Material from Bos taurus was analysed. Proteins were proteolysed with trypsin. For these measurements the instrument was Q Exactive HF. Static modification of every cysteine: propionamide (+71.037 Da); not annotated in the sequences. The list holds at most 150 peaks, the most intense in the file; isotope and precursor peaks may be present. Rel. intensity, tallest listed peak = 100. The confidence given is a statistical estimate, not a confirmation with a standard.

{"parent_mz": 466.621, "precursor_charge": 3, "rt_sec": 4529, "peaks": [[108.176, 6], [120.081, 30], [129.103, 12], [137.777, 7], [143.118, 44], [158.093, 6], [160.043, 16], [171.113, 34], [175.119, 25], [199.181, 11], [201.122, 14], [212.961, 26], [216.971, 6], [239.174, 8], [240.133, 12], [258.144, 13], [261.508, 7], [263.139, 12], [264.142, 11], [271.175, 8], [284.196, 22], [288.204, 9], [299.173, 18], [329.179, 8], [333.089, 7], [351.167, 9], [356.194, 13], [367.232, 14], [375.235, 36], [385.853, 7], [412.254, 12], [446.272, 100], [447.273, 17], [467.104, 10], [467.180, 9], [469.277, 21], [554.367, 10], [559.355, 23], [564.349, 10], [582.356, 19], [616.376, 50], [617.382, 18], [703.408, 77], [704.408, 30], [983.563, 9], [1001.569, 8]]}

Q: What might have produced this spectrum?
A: VAIIGAGISGLASIR
Conf.: secure

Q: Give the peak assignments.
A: y1 (175.119), y2 (288.204), y3 (375.235), y4 (446.272), y5 (559.355), y6 (616.376), y7 (703.408), y11 (1001.569), b2 (171.113), b3 (284.196), b7 (582.356), y1-NH3 (158.093), y2-NH3 (271.175), y11-H2O (983.563), b7-H2O (564.349), a2 (143.118), a7 (554.367), internal-IS (201.122), internal-GIS-H2O (240.133), internal-GIS (258.144), internal-IGAG (299.173), internal-AGIS (329.179), y4 isotope (447.273), y6 isotope (617.382), y7 isotope (704.408)

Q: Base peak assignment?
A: Identity of m/z 446.272: y4 - the last 4 residues (ASIR), charge 1+.

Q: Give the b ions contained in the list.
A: b2, b3 and b7.

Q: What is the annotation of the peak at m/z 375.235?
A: m/z 375.235 corresponds to y3, i.e. the last 3 residues (SIR), charge 1+.